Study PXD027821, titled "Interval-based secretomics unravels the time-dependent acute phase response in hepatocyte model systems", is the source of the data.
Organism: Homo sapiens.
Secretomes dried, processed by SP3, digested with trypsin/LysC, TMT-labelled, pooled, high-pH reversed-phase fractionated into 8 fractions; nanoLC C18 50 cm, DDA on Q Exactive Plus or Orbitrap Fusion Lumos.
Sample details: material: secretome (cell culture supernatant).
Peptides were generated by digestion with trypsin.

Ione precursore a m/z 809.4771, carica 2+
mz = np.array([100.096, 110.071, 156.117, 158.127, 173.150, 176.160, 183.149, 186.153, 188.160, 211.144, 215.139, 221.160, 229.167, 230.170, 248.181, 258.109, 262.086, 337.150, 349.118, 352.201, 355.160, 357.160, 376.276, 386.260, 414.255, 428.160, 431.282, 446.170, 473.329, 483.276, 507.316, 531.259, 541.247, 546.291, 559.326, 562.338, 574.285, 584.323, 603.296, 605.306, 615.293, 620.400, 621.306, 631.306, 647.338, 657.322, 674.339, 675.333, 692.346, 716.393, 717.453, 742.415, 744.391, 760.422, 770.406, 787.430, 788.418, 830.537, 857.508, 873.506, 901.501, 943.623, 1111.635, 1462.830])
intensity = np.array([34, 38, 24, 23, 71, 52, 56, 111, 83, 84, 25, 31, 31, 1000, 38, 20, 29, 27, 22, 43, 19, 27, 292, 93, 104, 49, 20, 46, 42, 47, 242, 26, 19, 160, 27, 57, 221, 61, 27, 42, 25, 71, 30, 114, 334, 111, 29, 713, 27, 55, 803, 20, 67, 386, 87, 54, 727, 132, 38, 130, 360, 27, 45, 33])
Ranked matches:
* [TMT6plex]-PSC[Carbamidomethyl]TIIPLMK[TMT6plex] (0.99)
Monoisotopic mass: 1616.9400 Da | Error: -0.2 ppm | Share of listed intensity explained: 79% | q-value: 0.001 | Protein: Fatty acid synthase (FASN, P49327) | Residues: 777-786 | Neutral mass: 1616.940 Da | Stretches of unproven order: P1-S2
Labelled peaks: 183.149: internal-IP-CO; 211.144: internal-IP; 215.139: internal-TI; 230.170: whole tag; 262.086: internal-C[Carbamidomethyl]T; 349.118: internal-SC[Carbamidomethyl]T; 376.276: y1; 386.260: a2; 414.255: b2; 507.316: y2; 546.291: a3; 574.285: b3; 620.400: y3; 647.338: a4; 657.322: b4-H2O; 675.333: b4; 717.453: y4; 760.422: a5; 770.406: b5-H2O; 788.418: b5; 830.537: y5; 873.506: a6; 901.501: b6; 943.623: y6; 1111.635: b8